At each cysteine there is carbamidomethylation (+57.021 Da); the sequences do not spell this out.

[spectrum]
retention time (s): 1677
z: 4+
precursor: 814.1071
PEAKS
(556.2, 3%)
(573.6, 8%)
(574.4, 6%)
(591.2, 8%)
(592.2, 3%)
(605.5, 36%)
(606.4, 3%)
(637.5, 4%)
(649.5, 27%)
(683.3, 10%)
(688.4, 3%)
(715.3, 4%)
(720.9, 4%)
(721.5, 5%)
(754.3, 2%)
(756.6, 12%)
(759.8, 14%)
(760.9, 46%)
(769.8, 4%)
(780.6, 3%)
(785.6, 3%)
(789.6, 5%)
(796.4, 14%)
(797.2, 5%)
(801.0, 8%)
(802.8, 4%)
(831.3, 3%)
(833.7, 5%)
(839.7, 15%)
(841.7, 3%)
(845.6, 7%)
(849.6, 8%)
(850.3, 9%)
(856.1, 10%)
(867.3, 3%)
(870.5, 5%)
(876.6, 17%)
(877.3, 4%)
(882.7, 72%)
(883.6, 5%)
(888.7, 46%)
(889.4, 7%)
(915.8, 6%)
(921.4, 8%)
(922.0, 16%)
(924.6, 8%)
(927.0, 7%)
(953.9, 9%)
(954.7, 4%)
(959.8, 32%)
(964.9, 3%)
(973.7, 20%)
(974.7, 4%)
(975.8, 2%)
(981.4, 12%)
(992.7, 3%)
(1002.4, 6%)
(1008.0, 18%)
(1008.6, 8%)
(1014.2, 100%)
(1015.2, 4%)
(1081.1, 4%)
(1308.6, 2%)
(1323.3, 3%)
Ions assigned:
m/z 605.5: y11^2
m/z 973.7: y17^2
m/z 649.5: y17^3
m/z 683.3: y18^3 +T
m/z 1081.1: y19^2 +N
m/z 888.7: y23^3
m/z 959.8: y25^3 +NV
m/z 591.2: b5
m/z 849.6: b7 +EE
m/z 1308.6: b11
m/z 924.6: y17-H3PO4^2 or y16^2
m/z 1014.2: y26^3 or b17-H2O^2
m/z 592.2: b5 M+1
Sequences that fit: {"TLYNVEEEDNTPSTHFS(+79.97)PPSSPSM(+15.99)VVHR": "medium, 75%", "TLYNVEEEDNTPS(+79.97)THFSPPSSPSM(+15.99)VVHR": "very low, 10%", "other": "very low, 15%"}
Positional isomers that this scan does not fully resolve.
From protein: Metabotropic glutamate receptor 1 (Grm1, P97772)
Position in protein: 953-980
Organism: Mus musculus
Observed mass: 3252.399 Da

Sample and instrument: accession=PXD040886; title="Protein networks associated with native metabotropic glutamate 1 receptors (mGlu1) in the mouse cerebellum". Species of origin: Mus musculus. Proteins were digested with trypsin. The instrument in this experiment was LTQ Orbitrap; ions were fragmented by CID. Fragment m/z values are accurate only to about 0.5.